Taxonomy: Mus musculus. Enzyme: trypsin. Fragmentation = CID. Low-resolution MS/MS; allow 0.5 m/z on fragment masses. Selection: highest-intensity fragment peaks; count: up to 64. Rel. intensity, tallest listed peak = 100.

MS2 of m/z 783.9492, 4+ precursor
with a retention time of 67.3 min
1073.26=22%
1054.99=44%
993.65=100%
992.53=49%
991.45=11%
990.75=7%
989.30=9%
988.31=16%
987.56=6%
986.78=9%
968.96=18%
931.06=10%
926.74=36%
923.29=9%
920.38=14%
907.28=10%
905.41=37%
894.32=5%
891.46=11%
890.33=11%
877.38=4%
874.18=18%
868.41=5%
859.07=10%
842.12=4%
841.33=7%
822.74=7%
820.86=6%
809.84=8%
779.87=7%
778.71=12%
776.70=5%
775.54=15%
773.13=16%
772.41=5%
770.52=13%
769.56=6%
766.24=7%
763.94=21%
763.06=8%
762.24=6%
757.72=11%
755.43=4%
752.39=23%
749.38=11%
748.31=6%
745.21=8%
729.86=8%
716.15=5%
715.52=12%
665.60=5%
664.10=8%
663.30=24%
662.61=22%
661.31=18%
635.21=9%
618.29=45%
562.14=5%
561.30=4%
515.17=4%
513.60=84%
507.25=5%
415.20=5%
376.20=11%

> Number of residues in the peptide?
Residue count: 19.

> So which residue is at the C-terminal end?
It is lysine (K).

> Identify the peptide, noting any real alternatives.
1. [+229.1629]-NAVFTQVYEGLK[+229.1629]PSDK[+229.1629]YEK[+229.1629] | confident, 99%

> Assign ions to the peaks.
376.20: y1, 415.20: b2, 513.60: y4^2+, 618.29: y10^3+, 661.31: b4 or y11^3+, 715.52: y12^3+, 874.18: y16^3+, 890.33: b6, 905.41: b12^2+, 926.74: y10^2+, 988.31: b14-18^2+, 991.45: y11^2+, 1054.99: b15^2+

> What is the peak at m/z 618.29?
m/z 618.29 is assigned as y10^3+, that is, the last 10 residues (GLKPSDKYEK), charge 3+.